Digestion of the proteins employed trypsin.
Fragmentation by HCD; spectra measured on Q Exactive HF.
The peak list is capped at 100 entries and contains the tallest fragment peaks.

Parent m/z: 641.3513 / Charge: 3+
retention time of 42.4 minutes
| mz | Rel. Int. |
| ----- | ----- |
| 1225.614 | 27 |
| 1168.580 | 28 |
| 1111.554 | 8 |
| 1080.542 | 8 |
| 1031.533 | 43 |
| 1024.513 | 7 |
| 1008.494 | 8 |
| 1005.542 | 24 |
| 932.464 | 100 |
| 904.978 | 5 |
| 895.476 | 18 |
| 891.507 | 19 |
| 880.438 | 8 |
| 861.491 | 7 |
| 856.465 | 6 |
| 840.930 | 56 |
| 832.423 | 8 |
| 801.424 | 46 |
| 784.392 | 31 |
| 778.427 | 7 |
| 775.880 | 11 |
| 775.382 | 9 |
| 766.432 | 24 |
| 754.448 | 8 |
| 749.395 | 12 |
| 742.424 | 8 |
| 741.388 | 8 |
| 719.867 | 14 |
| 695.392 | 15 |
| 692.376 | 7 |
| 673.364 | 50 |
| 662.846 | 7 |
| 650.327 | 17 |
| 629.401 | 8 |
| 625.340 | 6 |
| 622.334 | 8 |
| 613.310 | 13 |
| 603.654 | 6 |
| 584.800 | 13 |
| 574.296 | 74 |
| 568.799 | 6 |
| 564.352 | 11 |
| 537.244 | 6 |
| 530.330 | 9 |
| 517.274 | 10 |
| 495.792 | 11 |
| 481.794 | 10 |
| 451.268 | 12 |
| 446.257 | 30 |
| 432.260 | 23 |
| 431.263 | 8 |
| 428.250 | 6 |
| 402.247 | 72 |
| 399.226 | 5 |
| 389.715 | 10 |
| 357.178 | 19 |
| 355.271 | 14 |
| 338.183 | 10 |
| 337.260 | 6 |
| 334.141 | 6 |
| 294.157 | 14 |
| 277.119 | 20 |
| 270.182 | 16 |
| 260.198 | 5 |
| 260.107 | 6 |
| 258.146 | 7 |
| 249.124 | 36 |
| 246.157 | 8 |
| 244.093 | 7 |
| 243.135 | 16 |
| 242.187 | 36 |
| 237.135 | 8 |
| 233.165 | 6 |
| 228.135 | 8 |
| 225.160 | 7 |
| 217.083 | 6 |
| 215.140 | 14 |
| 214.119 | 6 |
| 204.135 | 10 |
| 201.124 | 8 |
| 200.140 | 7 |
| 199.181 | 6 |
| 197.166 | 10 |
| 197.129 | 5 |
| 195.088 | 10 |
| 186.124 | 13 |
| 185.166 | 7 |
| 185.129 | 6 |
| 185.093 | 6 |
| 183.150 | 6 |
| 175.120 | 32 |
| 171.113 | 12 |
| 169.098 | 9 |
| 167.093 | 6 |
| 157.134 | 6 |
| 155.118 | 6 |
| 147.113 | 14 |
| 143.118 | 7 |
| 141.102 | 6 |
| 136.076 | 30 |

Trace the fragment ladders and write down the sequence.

The precursor, m/z 641.3513 with charge state 3+, has neutral mass 1921.032 Da.

y ladder as read from the C-terminus, with water plus a proton (19.018) as the base:
y1 175.120: +156.102 = R
y2 246.157: +71.037 = A
y ion 402.247: +156.090 = a gap that may be R, or G + V (this step gives no order)
y ion 517.274: +115.027 = D
y ion 574.296: +57.022 = G
y ion 673.364: +99.068 = V
y ion 801.424: +128.060 = Q
y ion 932.464: +131.040 = M
y ion 1031.533: +99.069 = V
y ion 1225.614: +194.081 = a gap that may be G + H (this step gives no order)
Beyond the last y ion, up to the whole peptide (MH+): 696.43 = an unassigned stretch

From the N-terminus, the b series, with one proton (1.007) as its origin:
b2 242.187: +241.180 = a gap that may be K + L/I (this step gives no order)
b3 355.271: +113.084 = L/I
b ion 754.448: +399.177 = an unassigned stretch
b ion 891.507: +137.059 = H

The complement of y 1225.614 lies 342.16 from b 355.271: a gap that may be R + W (this step gives no order)
The complement of y 1225.614 lies 57.02 from b 754.448: G

These singly charged ions give only part of the sequence: [241.180]L[342.16]GHVMQVGD[156.090]AR. Mass does not tell L from I, so L stands for either.

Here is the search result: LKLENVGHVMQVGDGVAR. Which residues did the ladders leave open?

241.180 = LK (calculated 241.179)
342.16 = ENV (calculated 342.154)
156.090 = GV (calculated 156.090)
The whole peptide comes to 1921.020 Da, against 1921.032 measured.

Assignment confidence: almost certain
Matched peaks: [(143.118, "int. VA-CO"), (167.093, "int. GH-CO"), (171.113, "int. VA"), (175.120, "y1"), (186.124, "int. NV-CO"), (195.088, "int. GH"), (200.140, "int. QV-CO"), (214.119, "int. NV"), (215.140, "int. LE-CO"), (225.160, "b2-NH3"), (228.135, "int. QV"), (237.135, "int. HV"), (242.187, "b2"), (243.135, "int. LE"), (244.093, "int. EN"), (246.157, "y2"), (260.107, "int. MQ"), (294.157, "int. VGH"), (337.260, "b3-H2O"), (355.271, "b3"), (357.178, "int. LEN"), (402.247, "y4"), (446.257, "b8++"), (495.792, "b9++"), (517.274, "y5"), (574.296, "y6"), (584.800, "y11++"), (603.654, "y17+++"), (613.310, "y12++"), (625.340, "b11++"), (662.846, "y13++"), (673.364, "y7"), (719.867, "y14++"), (754.448, "b7"), (775.382, "y15-H2O++"), (775.880, "y15-NH3++"), (784.392, "y15++"), (801.424, "y8"), (832.423, "y16-NH3++"), (840.930, "y16++"), (891.507, "b8"), (904.978, "y17++"), (932.464, "y9"), (1031.533, "y10"), (1225.614, "y12")]